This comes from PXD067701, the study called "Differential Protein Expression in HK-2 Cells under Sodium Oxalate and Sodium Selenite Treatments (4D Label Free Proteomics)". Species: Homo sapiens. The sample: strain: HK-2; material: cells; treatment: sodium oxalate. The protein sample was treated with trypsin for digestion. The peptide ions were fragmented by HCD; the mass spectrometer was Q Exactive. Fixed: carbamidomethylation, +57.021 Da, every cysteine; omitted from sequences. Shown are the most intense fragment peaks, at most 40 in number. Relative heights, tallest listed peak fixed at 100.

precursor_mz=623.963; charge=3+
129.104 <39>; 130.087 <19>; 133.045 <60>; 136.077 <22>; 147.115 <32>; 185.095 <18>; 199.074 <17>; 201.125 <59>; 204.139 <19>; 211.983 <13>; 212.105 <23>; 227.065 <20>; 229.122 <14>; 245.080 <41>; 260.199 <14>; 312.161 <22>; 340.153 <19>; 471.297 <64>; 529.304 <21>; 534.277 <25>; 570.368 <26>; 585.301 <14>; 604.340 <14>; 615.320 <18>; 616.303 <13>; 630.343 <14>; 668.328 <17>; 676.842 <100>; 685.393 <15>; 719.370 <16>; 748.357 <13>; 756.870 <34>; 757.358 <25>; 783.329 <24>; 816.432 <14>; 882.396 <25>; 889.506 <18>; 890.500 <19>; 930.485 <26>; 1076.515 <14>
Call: EDICPSTHNMDVPNIK
Confidence in the match: very strong
Close rivals: none close
Molecular formula: C77H124N22O28S2
Explained intensity: 70%
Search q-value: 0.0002
Neutral mass: 1868.867 Da
Specificity: one end was not made by the enzyme
Fragment matches: 147.115 [y1], 260.199 [y2], 471.297 [y4], 570.368 [y5], 685.393 [y6], 816.432 [y7], 930.485 [y8], 534.277 [y9^2], 676.842 [y12^2], 756.870 [y13^2], 245.080 [b2], 129.104 [y1-18], 130.087 [y1-17], 668.328 [y12-17^2], 748.357 [y13-17^2], 227.065 [b2-18], 340.153 [b3-18], 185.095 [int PS], 201.125 [int DI-28], 212.105 [int PN], 229.122 [int DI], 312.161 [int DVP], 133.045 [C(cam) immonium]